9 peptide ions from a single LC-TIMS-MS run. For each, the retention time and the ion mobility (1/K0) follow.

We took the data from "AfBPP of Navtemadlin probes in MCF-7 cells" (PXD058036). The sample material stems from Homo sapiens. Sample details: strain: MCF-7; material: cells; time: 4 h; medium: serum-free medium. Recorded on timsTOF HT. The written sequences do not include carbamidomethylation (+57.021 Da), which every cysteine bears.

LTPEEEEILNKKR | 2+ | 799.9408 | 7.1 min | 1.038
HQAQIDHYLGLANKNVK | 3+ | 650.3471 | 7.9 min | 0.909
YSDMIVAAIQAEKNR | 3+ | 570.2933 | 13.5 min | 0.891
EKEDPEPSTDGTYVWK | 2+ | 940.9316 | 8.3 min | 1.093
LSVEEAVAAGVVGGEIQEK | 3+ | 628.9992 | 20.2 min | 0.937
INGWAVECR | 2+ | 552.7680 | 7.9 min | 0.876
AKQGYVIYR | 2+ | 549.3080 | 6.0 min | 0.879
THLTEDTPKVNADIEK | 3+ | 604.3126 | 7.1 min | 0.905
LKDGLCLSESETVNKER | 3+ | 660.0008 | 7.6 min | 0.933